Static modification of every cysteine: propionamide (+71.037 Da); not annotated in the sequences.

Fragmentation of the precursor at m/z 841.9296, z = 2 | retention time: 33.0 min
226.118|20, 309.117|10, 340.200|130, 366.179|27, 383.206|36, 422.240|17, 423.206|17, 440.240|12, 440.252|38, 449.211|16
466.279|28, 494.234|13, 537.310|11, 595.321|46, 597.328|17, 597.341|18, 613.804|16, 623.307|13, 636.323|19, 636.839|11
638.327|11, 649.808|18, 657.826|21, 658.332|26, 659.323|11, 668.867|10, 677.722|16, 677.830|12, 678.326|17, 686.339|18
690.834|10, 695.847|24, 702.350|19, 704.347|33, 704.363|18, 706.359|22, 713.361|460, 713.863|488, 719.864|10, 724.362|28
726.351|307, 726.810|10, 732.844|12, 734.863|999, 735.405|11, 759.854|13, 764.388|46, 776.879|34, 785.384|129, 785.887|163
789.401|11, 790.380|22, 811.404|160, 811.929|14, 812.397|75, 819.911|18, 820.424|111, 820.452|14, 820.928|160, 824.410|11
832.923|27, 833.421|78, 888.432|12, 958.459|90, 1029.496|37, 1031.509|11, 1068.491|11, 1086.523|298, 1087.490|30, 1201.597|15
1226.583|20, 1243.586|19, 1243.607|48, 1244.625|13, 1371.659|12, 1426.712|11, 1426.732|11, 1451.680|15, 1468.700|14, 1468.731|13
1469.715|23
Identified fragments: {"y3": 466.279, "y4": 595.321, "y5": 724.362, "y6": 811.404, "y7": 958.459, "y8": 1029.496, "y9": 1086.523, "y10": 1243.607, "y11^2": 657.826, "y12": 1371.659, "y12^2": 686.339, "y13": 1468.731, "y13^2": 734.863, "y14^2": 785.384, "b5": 440.252, "b6": 597.341, "b13^2": 690.834, "y5-18": 706.359, "y9-18": 1068.491, "y10-17": 1226.583, "y10-17^2": 613.804, "y12-17^2": 677.830, "y13-17": 1451.680, "y13-17^2": 726.351, "y14-17^2": 776.879, "b5-18": 422.240, "precursor-18^2": 832.923, "precursor-17^2": 833.421, "int. PGA": 226.118, "int. PGAR(cit)": 383.206, "y11^2 iso1": 658.332, "y12-17^2 iso1": 678.326, "y14^2 iso1": 785.887}
Peptide call: ITPGAR(cit)GAFSEEYKR
Posterior probability: 90%
Mods: citrullination on R6
Calculated mass: 1681.8424 Da
Error: +1.3 ppm
Protein: 2',3'-cyclic-nucleotide 3'-phosphodiesterase (CNP, P09543)
Residues: 88-102
Species: Homo sapiens
Precursor neutral mass: 1681.845 Da

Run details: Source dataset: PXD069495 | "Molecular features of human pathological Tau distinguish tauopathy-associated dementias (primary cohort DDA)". Sample source (organism): Homo sapiens. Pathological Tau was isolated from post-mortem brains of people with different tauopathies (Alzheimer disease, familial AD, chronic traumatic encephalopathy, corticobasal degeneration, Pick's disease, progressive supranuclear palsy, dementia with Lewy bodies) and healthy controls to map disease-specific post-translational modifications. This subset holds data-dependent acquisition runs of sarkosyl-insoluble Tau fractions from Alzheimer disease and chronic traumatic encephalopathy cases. Sample conditions: material: cerebral cortex; clinical group: Alzheimer disease; extract: sarkosyl-insoluble fraction. The protein sample was treated with trypsin for digestion. Acquisition was done on timsTOF Pro.